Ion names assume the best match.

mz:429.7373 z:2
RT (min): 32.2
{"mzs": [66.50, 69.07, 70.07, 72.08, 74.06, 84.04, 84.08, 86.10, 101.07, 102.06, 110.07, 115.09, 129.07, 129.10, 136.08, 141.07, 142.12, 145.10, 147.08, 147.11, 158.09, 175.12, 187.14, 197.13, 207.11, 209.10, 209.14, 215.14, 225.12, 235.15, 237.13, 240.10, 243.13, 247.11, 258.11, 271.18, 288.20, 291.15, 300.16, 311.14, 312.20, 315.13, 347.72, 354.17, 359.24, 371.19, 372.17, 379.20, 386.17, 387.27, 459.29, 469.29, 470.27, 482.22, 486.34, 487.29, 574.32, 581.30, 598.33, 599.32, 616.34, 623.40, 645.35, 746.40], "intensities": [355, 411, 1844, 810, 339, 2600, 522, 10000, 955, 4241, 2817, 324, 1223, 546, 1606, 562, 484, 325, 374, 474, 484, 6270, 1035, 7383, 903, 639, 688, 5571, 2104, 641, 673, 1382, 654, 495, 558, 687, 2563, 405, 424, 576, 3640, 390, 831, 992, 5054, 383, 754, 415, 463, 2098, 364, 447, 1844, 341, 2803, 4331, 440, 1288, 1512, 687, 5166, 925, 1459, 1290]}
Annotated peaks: y1 (175.12), y2 (288.20), y3 (359.24), y4 (487.29), y5 (616.34), b2 (243.13), y1-NH3 (158.09), y2-NH3 (271.18), y4-H2O (469.29), y4-NH3 (470.27), y5-H2O (598.33), y5-NH3(2+) (300.16), b2-H2O (225.12), b3-H2O (354.17), b4-H2O (482.22), a1 (102.06), a2 (215.14), int(EQ-H2O) (240.10), int(EQ) (258.11), int(LEQ) (371.19), imm(E-H2O) (84.04), imm(L/I) (86.10), imm(Q) (101.07)
Proposed sequence: ELEQAIR
Match probability: 90%
Could also be: ELEQALR (5%)
These differ only by I and L, which have the same mass.
Molecular formula: C36H63N11O13 | Calculated mass: 857.4607 Da | Share of listed intensity explained: 57% | Observed mass: 857.460 Da

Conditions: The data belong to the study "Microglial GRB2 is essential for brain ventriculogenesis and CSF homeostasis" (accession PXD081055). The sample was taken from Mus musculus. Experimental condition: material: whole brain; genotype: microglia-specific Grb2 knockout (Cx3cr1-Cre Grb2 fl/fl); health: hydrocephalus. Digest: trypsin. Instrument: Q Exactive Plus (fragmentation by HCD).